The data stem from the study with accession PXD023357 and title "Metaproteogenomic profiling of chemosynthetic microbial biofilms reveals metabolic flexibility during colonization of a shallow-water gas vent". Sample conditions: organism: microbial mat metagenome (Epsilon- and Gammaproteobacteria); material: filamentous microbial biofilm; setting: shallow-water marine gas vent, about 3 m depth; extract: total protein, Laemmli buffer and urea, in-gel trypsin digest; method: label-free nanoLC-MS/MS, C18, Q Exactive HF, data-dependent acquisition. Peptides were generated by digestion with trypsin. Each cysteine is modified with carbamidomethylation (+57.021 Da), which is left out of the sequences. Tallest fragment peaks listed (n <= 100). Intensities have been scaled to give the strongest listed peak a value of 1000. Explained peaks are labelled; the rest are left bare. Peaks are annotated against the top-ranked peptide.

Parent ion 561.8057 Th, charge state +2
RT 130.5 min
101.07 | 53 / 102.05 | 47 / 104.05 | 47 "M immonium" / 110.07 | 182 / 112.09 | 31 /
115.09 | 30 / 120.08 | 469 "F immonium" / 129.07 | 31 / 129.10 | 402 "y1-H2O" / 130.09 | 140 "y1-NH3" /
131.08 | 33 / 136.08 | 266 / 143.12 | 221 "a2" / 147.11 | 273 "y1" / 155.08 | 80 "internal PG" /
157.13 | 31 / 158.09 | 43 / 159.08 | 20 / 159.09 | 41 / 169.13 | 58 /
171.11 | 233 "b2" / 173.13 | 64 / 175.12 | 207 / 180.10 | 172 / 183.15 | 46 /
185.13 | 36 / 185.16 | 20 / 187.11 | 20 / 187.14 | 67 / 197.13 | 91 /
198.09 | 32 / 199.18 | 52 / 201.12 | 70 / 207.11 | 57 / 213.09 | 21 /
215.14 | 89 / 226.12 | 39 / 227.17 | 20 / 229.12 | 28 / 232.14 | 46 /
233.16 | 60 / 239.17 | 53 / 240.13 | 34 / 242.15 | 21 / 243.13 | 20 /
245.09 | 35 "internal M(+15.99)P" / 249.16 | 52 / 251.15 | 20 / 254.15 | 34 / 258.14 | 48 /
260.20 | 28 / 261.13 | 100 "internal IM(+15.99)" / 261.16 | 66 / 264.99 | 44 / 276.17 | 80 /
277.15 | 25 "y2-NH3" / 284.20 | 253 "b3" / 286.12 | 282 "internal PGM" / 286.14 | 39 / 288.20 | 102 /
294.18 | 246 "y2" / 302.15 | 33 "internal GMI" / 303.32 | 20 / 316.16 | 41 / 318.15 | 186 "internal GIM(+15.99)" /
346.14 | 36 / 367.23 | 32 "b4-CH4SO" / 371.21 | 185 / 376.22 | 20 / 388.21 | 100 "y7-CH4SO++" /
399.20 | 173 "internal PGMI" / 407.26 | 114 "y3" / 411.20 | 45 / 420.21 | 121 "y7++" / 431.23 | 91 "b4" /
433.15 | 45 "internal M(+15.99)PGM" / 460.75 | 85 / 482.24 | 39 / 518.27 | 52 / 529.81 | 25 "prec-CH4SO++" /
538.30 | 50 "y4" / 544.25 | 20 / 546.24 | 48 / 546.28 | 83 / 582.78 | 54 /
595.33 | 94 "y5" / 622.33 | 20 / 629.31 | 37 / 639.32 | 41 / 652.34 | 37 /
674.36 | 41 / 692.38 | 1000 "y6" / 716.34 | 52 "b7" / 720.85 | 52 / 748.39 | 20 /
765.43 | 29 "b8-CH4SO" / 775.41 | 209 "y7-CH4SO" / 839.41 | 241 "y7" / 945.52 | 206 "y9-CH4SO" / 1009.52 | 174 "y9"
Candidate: IGIM(+15.99)PGMIFK
Certainty: confident, 99%
Competing matches: n/a
Mods: oxidation on M4
Formula: C52H87N11O12S2
Calculated monoisotopic mass: 1121.5977 Da
Cleavages seen: 9 of 9
Observed mass: 1121.597 Da
Order taken from the database: none